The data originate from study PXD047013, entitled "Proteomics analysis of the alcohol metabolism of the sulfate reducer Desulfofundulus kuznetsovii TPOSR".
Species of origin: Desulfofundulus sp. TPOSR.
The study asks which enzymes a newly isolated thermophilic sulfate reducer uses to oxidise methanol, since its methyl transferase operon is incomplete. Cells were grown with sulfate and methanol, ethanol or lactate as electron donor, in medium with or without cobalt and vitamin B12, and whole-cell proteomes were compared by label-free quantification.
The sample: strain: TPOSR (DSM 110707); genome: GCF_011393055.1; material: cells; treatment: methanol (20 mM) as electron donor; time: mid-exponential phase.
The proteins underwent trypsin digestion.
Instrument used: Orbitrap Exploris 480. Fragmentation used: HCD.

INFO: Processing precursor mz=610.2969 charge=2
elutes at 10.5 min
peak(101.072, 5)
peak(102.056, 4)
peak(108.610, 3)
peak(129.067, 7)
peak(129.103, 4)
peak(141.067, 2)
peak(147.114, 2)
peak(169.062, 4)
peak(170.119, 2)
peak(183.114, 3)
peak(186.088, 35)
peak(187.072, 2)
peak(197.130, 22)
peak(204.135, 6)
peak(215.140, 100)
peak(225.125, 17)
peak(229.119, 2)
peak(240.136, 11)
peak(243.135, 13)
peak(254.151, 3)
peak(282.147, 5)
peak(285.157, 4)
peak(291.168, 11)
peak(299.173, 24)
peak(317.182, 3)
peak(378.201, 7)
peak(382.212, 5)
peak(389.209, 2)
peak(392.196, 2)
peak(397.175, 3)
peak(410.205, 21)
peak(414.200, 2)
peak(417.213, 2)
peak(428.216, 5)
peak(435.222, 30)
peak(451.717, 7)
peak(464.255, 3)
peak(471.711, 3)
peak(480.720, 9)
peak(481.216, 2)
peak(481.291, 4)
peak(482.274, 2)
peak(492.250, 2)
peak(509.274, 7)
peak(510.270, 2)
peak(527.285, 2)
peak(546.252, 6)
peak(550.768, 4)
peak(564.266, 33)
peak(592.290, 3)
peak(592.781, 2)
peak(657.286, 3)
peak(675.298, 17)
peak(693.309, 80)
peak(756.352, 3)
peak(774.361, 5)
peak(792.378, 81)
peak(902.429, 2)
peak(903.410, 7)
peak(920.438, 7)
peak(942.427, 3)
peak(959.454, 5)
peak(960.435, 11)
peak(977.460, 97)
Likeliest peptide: EIGQVEEGSSGK
Estimated confidence: 0.99
PTMs: none | Formula: C49H82N14O22 | Theoretical neutral mass: 1218.5728 Da | Bond coverage: 10 of 11 | Order taken from the database: E1-I2
Fragment ions: 101.072 = imm Q; 102.056 = a1; 129.103 = y1-H2O; 147.114 = y1; 169.062 = internal EG-H2O; 186.088 = internal GQ; 187.072 = internal EG; 204.135 = y2; 215.140 = a2; 225.125 = b2-H2O; 229.119 = internal VE; 243.135 = b2; 282.147 = b3-H2O; 285.157 = internal GQV; 291.168 = y3; 299.173 = internal IGQ; 378.201 = y4; 410.205 = b4-H2O; 414.200 = internal GQVE; 417.213 = y5-H2O; 428.216 = b4; 435.222 = y5; 451.717 = y9-H2O^2; 480.720 = y10-NH3^2; 509.274 = b5-H2O; 527.285 = b5; 546.252 = y6-H2O; 564.266 = y6; 675.298 = y7-H2O; 693.309 = y7; 774.361 = y8-H2O; 792.378 = y8; 902.429 = y9-H2O; 903.410 = y9-NH3; 920.438 = y9; 959.454 = y10-H2O; 960.435 = y10-NH3; 977.460 = y10